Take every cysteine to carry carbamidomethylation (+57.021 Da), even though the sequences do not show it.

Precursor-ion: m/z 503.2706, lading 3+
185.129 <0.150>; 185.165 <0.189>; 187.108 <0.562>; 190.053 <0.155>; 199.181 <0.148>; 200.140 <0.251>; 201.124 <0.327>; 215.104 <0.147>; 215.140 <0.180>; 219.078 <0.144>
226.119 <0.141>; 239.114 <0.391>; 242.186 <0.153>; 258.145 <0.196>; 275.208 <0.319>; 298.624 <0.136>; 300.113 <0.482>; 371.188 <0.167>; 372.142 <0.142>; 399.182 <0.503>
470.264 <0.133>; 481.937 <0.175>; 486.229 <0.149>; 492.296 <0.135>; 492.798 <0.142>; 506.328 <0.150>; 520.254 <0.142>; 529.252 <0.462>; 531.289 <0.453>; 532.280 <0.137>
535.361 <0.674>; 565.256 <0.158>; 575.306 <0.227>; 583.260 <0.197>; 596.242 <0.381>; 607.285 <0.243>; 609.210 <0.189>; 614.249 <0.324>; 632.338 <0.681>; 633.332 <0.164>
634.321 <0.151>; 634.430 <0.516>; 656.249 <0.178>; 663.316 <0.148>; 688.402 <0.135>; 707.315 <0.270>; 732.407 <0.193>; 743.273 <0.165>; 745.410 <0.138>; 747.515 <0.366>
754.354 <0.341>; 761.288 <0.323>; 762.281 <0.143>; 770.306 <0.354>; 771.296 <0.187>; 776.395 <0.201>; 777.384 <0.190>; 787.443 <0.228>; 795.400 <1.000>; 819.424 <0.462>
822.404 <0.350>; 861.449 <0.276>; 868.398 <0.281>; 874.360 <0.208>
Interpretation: THSSNSM[Oxidation]LVFLKK
Confidence in the match: 99%
PTMs: oxidation on M7; Formula: C66H110N18O20S; Calculated mass: 1506.7864 Da; Intensity explained: 23%; Bond coverage: 6 of 12; Protein: Dyslexia-associated protein KIAA0319-like protein (KIAA0319L, Q8IZA0); Protein positions: 121-133
Annotated peaks: 535.361 (y(4)) | 634.430 (y(5)) | 239.114 (b(2)) | 596.242 (b(6)-H2O) | 747.515 (y(6)) | 614.249 (b(6)) | 761.288 (b(7)) | 275.208 (y(2)) | 481.937 (precursor-CH4SO³⁺) | 743.273 (b(7)-H2O) | 372.142 (b(7)-H2O²⁺) | 298.624 (b(6)-H2O²⁺)

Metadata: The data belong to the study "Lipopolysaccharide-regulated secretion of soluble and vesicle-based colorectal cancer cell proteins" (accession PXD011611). The analysed material came from Homo sapiens. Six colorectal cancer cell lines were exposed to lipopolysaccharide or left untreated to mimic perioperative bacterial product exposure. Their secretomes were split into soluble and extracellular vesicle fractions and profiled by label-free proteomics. Conditions of this sample: health: colorectal cancer. The digesting enzyme was trypsin. Fragmentation: HCD; instrument: Q Exactive.